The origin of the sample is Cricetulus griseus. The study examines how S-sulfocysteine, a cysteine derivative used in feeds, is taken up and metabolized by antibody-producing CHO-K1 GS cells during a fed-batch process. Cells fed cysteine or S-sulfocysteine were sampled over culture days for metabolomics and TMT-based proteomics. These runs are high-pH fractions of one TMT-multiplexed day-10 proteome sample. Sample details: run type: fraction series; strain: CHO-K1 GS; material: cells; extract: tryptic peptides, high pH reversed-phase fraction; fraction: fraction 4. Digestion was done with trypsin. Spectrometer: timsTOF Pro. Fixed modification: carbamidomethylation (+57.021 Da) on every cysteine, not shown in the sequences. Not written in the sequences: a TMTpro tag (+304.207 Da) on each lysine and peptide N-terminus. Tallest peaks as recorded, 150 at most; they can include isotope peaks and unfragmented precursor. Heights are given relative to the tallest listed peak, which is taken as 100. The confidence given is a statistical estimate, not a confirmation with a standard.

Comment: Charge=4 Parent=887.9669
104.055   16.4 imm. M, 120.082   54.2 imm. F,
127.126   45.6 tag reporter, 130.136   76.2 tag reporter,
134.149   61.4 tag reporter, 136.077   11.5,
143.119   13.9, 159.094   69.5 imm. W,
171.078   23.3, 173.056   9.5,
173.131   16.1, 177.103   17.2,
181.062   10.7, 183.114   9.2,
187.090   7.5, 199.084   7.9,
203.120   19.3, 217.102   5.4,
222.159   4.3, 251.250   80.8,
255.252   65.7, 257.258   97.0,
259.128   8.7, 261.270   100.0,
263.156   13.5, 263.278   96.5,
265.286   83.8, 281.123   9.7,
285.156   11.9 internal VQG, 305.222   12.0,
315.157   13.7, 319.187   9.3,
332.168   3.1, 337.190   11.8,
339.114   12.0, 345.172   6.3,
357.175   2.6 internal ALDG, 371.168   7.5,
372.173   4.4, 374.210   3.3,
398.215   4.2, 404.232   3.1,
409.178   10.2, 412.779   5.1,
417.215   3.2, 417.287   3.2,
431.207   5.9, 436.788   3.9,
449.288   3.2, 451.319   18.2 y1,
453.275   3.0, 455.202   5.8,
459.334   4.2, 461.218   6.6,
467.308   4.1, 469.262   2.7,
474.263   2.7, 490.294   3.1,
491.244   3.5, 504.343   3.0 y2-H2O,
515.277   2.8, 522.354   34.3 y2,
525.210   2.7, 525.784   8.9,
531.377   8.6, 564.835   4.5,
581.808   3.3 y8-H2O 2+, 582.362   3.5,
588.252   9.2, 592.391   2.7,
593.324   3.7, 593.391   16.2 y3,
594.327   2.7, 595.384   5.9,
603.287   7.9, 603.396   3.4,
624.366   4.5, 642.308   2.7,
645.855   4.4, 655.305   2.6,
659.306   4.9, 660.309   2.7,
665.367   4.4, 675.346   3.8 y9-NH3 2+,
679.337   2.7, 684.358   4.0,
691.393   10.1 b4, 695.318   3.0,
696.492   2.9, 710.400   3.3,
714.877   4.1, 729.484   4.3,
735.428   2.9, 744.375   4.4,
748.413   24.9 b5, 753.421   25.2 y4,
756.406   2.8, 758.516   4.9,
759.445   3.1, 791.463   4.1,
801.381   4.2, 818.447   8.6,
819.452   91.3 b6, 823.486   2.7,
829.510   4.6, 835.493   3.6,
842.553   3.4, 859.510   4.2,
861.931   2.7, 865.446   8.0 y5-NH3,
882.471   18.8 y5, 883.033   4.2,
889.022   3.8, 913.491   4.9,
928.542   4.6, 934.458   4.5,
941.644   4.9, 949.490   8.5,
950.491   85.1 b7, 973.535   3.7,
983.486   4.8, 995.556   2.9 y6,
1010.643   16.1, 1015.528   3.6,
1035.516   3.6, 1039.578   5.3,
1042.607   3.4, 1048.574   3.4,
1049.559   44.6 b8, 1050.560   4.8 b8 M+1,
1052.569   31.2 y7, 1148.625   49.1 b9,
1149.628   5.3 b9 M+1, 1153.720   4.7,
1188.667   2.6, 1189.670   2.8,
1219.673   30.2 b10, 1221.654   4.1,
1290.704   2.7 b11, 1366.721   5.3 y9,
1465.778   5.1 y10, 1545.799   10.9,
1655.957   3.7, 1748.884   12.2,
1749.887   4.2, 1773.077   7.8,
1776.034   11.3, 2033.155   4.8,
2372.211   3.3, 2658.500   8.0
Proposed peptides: {"SALDGAMVVAASSVQGFSTVWQGLECAAK": "very high, 99%"}
PTMs: only the fixed ones
Monoisotopic mass: 3547.8300 Da
Intensity explained: 42%
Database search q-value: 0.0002
Precursor neutral mass: 3547.838 Da
Stretches of unproven order: S1-D4, S12-T19, W21-Q22